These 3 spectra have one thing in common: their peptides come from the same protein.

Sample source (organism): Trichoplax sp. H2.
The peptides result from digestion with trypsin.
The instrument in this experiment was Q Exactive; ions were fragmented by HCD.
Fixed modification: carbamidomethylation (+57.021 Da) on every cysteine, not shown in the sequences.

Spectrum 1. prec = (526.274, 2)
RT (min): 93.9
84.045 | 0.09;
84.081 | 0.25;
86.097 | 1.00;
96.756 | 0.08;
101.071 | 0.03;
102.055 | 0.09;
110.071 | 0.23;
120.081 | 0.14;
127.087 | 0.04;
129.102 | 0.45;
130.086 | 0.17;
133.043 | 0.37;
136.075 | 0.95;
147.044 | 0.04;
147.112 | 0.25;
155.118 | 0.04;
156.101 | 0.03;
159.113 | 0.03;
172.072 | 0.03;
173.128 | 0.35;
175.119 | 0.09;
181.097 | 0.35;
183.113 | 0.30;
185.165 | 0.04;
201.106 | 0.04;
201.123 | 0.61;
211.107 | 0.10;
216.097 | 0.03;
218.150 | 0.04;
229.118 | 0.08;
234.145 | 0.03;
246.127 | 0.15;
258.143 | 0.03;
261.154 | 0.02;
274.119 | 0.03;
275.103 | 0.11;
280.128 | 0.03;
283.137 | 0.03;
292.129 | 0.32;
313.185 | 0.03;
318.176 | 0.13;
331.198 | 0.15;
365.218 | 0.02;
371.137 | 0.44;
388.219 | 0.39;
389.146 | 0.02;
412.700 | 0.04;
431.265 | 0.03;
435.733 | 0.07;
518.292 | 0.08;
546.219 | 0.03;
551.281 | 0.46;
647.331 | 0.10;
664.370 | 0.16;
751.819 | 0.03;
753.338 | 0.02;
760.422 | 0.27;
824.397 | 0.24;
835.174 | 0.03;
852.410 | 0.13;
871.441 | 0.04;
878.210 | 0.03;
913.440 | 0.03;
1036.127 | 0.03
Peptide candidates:
  YQIESIGNK	very strong, 99%
What each peak is:
86.097 Imm-L/I
136.075 Imm-Y
129.102 y1-H2O
292.129 b2
760.422 y7
84.081 Imm-K-NH3
147.112 y1
130.086 y1-NH3
318.176 y3
275.103 b2-NH3
647.331 y6
102.055 Imm-E
84.045 Imm-E-H2O
518.292 y5
435.733 y8-H2O++
871.441 y8-NH3
431.265 y4
258.143 int(SIG)
101.071 Imm-Q
274.119 b2-H2O
261.154 y2
Likely interfering peptide: EVCIYGPSK/2 at m/z 526.76, with b2 229.118, y2 234.145, y3 331.198, y4 388.219, b3 389.146, y5 551.281, y7 824.397

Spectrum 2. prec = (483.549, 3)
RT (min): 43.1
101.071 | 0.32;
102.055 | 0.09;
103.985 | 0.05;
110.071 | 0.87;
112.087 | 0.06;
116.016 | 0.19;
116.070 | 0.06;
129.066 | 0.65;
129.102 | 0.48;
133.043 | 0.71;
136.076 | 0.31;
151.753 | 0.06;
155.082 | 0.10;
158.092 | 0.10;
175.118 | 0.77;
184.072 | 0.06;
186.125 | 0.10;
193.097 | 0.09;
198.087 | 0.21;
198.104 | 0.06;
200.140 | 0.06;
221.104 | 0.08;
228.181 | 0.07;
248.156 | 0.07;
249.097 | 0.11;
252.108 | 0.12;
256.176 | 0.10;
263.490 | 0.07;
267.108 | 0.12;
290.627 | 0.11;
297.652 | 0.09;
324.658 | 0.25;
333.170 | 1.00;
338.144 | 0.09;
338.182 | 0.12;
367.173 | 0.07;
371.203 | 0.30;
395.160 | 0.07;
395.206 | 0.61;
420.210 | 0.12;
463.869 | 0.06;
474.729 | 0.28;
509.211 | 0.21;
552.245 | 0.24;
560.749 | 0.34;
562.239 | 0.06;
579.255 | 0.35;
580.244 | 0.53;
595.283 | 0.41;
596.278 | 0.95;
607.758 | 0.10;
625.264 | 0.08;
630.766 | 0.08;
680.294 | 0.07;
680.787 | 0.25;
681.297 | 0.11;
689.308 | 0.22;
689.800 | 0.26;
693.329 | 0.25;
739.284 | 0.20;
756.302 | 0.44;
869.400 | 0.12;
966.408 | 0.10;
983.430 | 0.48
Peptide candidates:
  AGAEHNICNSGYR	very strong, 99%
What each peak is:
596.278 y5
110.071 Imm-H
175.118 y1
133.043 Imm-C(cam)
129.066 b2
395.206 y3
580.244 b6
983.430 y8
756.302 y6
579.255 y5-NH3
560.749 y9++
101.071 a2
136.076 Imm-Y
680.787 y12-NH3++
693.329 b7
552.245 y9-NH3++
689.308 y12++
739.284 y6-NH3
267.108 int(EH)
338.182 y2
252.108 int(HN)
869.400 y7
249.097 int(EH-H2O)
290.627 b6++
966.408 y8-NH3
158.092 y1-NH3
338.144 int(AEH)
102.055 Imm-E
625.264 y10++
680.294 y12-H2O++
112.087 Imm-R-NH3
562.239 b6-H2O
198.104 y3++

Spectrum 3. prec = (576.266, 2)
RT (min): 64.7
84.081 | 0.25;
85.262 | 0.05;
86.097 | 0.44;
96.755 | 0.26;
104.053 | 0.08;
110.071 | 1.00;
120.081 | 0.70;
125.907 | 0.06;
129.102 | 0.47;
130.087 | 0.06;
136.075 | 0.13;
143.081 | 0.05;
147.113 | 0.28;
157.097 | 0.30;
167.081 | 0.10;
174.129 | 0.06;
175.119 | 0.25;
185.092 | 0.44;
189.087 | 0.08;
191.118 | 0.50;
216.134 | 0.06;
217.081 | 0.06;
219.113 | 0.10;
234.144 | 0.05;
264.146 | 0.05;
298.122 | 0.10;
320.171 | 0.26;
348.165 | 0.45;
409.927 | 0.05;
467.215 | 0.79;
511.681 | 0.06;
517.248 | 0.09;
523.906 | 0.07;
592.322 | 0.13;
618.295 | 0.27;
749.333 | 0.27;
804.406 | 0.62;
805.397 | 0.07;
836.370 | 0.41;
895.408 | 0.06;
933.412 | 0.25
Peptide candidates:
  FAPSMTNNNR	very strong, 99%
What each peak is:
467.215 y8++
120.081 Imm-F
191.118 a2
836.370 y7
749.333 b7
618.295 y5
933.412 y8
175.119 y1
219.113 b2
517.248 y4
104.053 Imm-M

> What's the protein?
Sarcosine dehydrogenase, mitochondrial (TRIADDRAFT_53512, B3RPF1, Trichoplax adhaerens).

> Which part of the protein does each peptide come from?
FAPSMTNNNR (508-517), AGAEHNICNSGYR (818-830), YQIESIGNK (952-960).

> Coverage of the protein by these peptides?
The coverage comes to 32 of 983 residues, or 3%.